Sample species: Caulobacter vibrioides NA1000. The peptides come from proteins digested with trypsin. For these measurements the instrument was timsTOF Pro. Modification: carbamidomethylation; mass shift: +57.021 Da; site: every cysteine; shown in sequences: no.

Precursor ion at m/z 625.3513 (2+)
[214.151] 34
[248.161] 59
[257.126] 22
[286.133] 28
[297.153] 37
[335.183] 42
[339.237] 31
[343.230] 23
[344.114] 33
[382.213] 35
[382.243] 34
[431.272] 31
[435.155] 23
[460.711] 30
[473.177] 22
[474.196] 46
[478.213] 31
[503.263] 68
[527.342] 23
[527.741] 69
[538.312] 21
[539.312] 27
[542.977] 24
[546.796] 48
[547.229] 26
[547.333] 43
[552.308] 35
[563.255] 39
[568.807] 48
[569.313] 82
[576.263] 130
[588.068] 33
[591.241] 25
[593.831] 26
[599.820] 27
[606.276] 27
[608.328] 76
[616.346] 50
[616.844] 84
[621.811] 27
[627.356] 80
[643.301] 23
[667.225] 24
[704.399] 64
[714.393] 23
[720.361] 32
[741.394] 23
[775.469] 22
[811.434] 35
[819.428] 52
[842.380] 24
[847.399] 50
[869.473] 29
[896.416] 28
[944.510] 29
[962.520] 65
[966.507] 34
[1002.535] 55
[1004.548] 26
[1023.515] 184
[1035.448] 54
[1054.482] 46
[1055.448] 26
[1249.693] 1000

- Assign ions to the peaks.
  y(2) 248.16
y(6) 704.40
y(7) 819.43
y(8) 966.51
y(9) 1023.52
y(10)++ 568.81
b(4) 431.27
b(9) 1002.54
y(9)-H2O++ 503.26
b(6)-H2O 643.30
precursor-H2O++ 616.35
precursor-NH3++ 616.84
precursor 1249.69

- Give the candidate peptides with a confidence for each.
  LLGFDDRGKTK
Match confidence: 0.99

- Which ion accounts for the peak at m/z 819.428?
  m/z 819.428 is y(7): the last 7 residues (DDRGKTK), charge 1+.